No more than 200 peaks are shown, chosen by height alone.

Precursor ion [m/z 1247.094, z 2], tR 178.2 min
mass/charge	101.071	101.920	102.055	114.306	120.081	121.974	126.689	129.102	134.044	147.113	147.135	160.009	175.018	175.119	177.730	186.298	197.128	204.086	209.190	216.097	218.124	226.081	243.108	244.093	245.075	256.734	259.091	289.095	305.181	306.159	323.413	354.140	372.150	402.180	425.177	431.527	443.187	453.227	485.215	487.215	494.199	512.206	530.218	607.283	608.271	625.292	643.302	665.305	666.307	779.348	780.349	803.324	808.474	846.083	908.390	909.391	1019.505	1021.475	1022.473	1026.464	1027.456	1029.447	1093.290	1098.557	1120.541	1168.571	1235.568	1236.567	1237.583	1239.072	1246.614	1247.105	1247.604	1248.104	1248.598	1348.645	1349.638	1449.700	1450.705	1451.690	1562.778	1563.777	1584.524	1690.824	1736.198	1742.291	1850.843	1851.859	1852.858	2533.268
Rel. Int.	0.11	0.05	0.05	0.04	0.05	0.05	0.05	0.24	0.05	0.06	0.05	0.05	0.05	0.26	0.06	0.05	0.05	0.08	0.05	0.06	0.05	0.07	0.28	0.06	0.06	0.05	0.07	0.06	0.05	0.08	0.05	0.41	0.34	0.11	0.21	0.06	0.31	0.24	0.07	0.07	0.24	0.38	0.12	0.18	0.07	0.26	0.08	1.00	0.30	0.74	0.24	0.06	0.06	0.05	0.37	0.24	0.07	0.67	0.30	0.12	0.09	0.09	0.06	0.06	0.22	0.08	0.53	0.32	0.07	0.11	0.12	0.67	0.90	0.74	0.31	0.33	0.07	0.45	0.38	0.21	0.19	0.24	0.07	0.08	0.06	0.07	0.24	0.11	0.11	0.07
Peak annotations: imm(Q) = 101.071 | a1+ = 102.055 | imm(F) = 120.081 | y1+ = 175.119 | a2+ = 216.097 | b2-H2O+ = 226.081 | NQ internal = 243.108 | b2+ = 244.093 | C[Carbamidomethyl]Q internal = 289.095 | y2+ = 306.159 | b3-H2O+ = 354.140 | b3+ = 372.150 | IC[Carbamidomethyl]Q internal = 402.180 | b4-H2O+ = 425.177 | b4+ = 443.187 | y3+ = 453.227 | b5-H2O+ = 512.206 | b5+ = 530.218 | b6-H2O+ = 625.292 | b6+ = 643.302 | y5+ = 665.305 | y5+ isotope = 666.307 | y6+ = 779.348 | y6+ isotope = 780.349 | y7+ = 908.390 | y7+ isotope = 909.391 | y8+ = 1021.475 | y8+ isotope = 1022.473 | b9-H2O+ = 1026.464 | y9+ = 1120.541 | y10+ = 1235.568 | y10+ isotope = 1236.567 | y11+ = 1348.645 | y11+ isotope = 1349.638 | y12+ = 1449.700 | y12+ isotope = 1450.705 | y13+ = 1562.778 | y13+ isotope = 1563.777
Call: ENQASIC[Carbamidomethyl]QLTLDVLENPDFMR (confidence 99%)
Chemical formula: C105H169N29O37S2
Theoretical neutral mass: 2492.1676 Da
Bonds covered: 17 of 20
From protein: Ankyrin repeat and LEM domain-containing protein 2 (ANKLE2, Q86XL3)
Location: 361-381
Protein's organism: Homo sapiens

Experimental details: Sample source (organism): Homo sapiens. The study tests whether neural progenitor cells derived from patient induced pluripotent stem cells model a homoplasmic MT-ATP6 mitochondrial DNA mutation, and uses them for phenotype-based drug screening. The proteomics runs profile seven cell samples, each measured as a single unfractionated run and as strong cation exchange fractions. Conditions of this sample: method: strong cation exchange fractionation; extract: strong cation exchange peptide fraction; fraction: SCX fraction 4. Protein digestion was performed with trypsin. The peptide ions were fragmented by HCD.